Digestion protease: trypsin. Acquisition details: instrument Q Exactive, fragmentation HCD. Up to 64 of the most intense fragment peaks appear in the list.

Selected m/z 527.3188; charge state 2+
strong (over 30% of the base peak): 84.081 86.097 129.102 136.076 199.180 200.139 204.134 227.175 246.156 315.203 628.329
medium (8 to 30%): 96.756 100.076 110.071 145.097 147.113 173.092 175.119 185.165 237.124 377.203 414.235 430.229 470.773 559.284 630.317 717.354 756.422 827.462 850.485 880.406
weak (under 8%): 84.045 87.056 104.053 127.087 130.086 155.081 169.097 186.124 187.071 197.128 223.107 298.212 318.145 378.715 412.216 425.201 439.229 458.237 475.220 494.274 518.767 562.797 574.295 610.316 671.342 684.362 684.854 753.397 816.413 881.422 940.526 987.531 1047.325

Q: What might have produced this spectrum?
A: LLAKPTPEGK
P(correct): 99%

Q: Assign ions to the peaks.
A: 147.113 = y1+; 204.134 = y2+; 430.229 = y4+; 628.329 = y6+; 756.422 = y7+; 378.715 = y7++; 827.462 = y8+; 414.235 = y8++; 470.773 = y9++; 227.175 = b2+; 298.212 = b3+; 129.102 = y1-H2O+; 130.086 = y1-NH3+; 186.124 = y2-H2O+; 412.216 = y4-H2O+; 610.316 = y6-H2O+; 199.180 = a2+; 187.071 = internal EG; 200.139 = internal AK; 425.201 = internal PTPE; 84.045 = imm. E-H2O; 84.081 = imm. K-NH3; 86.097 = imm. L/I
Probably co-isolated: ATYSATPDAR (2+), giving 173.092 = b2+; 175.119 = y1+; 246.156 = y2+; 458.237 = y4+; 559.284 = y5+; 630.317 = y6+; 717.354 = y7+